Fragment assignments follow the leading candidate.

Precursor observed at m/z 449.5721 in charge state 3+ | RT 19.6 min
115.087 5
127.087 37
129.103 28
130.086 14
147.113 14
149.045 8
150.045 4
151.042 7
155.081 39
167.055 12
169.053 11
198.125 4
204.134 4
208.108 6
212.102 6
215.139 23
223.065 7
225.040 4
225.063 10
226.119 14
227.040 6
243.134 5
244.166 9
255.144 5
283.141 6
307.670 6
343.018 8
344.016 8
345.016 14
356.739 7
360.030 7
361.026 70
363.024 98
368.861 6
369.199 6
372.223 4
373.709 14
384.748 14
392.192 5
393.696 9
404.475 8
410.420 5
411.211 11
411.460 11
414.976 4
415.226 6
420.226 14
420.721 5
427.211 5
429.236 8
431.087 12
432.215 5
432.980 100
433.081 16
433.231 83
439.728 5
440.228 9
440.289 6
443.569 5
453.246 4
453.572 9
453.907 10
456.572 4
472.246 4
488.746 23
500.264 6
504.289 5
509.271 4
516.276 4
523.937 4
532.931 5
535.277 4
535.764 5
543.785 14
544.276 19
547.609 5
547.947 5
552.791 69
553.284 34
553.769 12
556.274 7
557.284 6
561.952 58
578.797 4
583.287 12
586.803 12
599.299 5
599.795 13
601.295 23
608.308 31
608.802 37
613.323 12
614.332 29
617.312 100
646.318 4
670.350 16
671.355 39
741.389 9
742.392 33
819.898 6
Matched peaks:
147.113	y1
504.289	y4
373.709	y6++
509.271	y8++
552.791	y9++
368.861	y9+++
617.312	y10++
243.134	b2
601.295	b5
500.264	b8++
557.284	b9++
129.103	y1-H2O
130.086	y1-NH3
543.785	y9-H2O++
544.276	y9-NH3++
608.308	y10-H2O++
608.802	y10-NH3++
583.287	b5-H2O
215.139	a2
443.569	prec-H2O+++
369.199	y9+++ M+1
Candidates, best first:
#1 LESRDLERNSK [confident]
Mods: none | Monoisotopic mass: 1345.6950 Da | Matched intensity: 28% | Protein: Ubinuclein-1 (Ubn1, Q4G0F8) | Residues: 531-541 | Residues whose order the peaks leave open: R4-D5, L6-E7

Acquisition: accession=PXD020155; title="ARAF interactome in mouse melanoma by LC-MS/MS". Derived from Mus musculus. The sample: strain: NRAS-mutated mouse melanoma cells; material: cultured melanoma cells; medium: HAM F-12 with 10% fetal bovine serum; extract: anti-ARAF immunoprecipitation, on-bead tryptic digest. The sample was digested using trypsin. Instrument: Q Exactive HF-X (fragmentation by HCD).